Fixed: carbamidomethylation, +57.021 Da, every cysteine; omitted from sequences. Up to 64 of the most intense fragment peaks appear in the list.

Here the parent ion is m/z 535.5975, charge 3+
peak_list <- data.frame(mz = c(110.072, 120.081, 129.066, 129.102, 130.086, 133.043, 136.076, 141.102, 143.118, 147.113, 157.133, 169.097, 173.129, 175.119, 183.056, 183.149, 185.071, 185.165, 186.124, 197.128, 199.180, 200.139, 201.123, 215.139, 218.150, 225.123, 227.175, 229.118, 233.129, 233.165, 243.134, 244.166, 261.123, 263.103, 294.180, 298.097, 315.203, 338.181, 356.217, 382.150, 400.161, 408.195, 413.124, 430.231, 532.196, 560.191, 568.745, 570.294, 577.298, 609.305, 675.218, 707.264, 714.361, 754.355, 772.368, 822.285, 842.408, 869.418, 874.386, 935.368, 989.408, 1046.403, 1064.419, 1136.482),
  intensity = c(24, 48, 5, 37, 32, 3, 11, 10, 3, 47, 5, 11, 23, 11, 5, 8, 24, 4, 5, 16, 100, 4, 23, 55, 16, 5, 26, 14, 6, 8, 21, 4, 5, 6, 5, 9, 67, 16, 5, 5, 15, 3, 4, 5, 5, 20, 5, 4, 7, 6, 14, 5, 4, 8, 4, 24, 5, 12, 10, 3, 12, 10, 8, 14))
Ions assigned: 110.072 Imm-H | 120.081 Imm-F | 129.102 y1-H2O+ | 130.086 y1-NH3+ | 133.043 Imm-C(cam) | 141.102 PA-CO internal | 147.113 y1+ | 169.097 PA internal | 199.180 a2+ | 200.139 y2-H2O+ | 201.123 y2-NH3+ | 215.139 IE-CO internal | 218.150 y2+ | 225.123 IE-H2O internal | 227.175 b2+ | 243.134 IE internal | 263.103 FD internal | 298.097 CH internal | 315.203 y3+ | 356.217 b3+ | 400.161 HFD internal | 413.124 DCH internal | 430.231 y4+ | 560.191 FDCH internal | 568.745 y9++ | 577.298 y5+ | 714.361 y6+ | 874.386 y7+ | 989.408 y8+ | 1136.482 y9+
Putative IDs:
1) LIEIFDCHFDPAK - 99%
Chemical formula: C74H109N17O21S; Calculated monoisotopic mass: 1603.7705 Da; Precursor mass error: +0.1 ppm; Cleavages seen: 11 of 12; Neutral mass: 1603.771 Da; Residues the ladder does not order: none

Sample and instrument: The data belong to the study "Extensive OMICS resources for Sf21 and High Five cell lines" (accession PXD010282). Organisms in this study: Spodoptera frugiperda and Trichoplusia ni. The sample: strain: Sf21; material: cells; extract: tryptic peptides, high pH reversed-phase prefractionated; method: MaxQuant Andromeda peak list, HCD FTMS. The sample was digested using trypsin. Note that fragments of known charge are reported as if singly charged.